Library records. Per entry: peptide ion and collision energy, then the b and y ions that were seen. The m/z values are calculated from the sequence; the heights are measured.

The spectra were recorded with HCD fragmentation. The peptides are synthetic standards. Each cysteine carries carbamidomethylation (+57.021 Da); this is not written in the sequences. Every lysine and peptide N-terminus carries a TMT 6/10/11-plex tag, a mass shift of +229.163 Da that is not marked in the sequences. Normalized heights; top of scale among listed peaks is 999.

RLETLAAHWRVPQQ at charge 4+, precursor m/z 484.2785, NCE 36
147.076|370 "y1"
193.639|30 "b1^2"
314.703|100 "b3^2"
365.226|150 "b4^2"
372.188|70 "y3"
374.559|60 "b8^3"
421.768|190 "b5^2"
457.287|569 "b6^2"
488.619|839 "b10^3"
492.806|999 "b7^2"
521.642|180 "b11^3"
553.993|120 "b12^3"
561.335|230 "b8^2"
596.679|250 "b13^3"
627.357|90 "y5"
654.375|40 "b9^2"
732.425|40 "b10^2"
813.437|190 "y6"
913.567|90 "b6"
984.604|120 "b7"

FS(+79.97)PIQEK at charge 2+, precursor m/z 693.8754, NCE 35
376.276|470 "y1"
377.239|400 "b1"
422.260|10 "y5^2"
505.318|230 "y2"
544.237|230 "b2"
633.377|340 "y3"
746.461|60 "y4"
754.374|40 "b4"
843.514|999 "y5"
882.432|30 "b5"
1010.512|10 "y6"
1011.475|30 "b6"

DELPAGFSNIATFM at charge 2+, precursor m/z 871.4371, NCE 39
150.058|70 "y1"
297.127|200 "y2"
345.197|200 "b1"
474.240|549 "b2"
587.324|999 "b3"
684.377|50 "b4"
755.414|450 "b5"
812.435|919 "b6"
959.504|220 "b7"
1046.536|140 "b8"
1160.578|340 "b9"

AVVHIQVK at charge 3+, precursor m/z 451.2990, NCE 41
301.207|260 "b1"
302.205|40 "y3^2"
318.705|140 "b4^2"
376.276|370 "y1"
400.276|739 "b2"
475.344|260 "y2"
499.344|999 "b3"
603.403|190 "y3"
636.403|150 "b4"
716.487|50 "y4"
749.487|10 "b5"